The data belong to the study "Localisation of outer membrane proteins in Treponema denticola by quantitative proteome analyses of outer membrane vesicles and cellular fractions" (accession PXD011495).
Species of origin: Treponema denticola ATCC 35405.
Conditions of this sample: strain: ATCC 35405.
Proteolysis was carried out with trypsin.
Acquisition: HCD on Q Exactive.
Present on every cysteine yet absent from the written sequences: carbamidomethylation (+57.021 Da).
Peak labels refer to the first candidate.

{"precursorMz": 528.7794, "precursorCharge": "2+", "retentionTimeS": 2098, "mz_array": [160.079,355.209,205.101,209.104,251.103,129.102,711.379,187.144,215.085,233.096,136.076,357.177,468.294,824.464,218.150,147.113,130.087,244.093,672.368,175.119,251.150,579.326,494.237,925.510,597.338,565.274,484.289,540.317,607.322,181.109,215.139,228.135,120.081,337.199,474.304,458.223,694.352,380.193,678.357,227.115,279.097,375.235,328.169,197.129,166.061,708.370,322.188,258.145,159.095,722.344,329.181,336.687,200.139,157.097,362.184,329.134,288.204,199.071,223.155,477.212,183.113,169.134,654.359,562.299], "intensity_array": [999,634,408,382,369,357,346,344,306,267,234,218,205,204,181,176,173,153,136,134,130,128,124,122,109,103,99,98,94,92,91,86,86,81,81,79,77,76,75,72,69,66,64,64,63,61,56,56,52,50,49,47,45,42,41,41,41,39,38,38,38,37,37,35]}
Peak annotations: 147.113 = y1, 218.150 = y2, 355.209 = y3, 468.294 = y4, 597.338 = y5, 711.379 = y6, 824.464 = y7, 925.510 = y8, 233.096 = b2, 129.102 = y1-H2O, 130.087 = y1-NH3, 200.139 = y2-H2O, 337.199 = y3-H2O, 579.326 = y5-H2O, 694.352 = y6-NH3, 215.085 = b2-H2O, 328.169 = b3-H2O, 205.101 = a2, 322.188 = int IHA, 329.181 = int TLN, 357.177 = int LNE, 362.184 = int EIH-H2O, 380.193 = int EIH, 458.223 = int TLNE, 494.237 = int NEIH
Putative peptide: MTLNEIHAK, probability 0.99
Calculated mass: 1055.5434 Da
Precursor error: +0.8 ppm
Share of listed intensity explained: 49%
Backbone bonds with an ion: 8 of 8
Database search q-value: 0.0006
Stretches of unproven order: none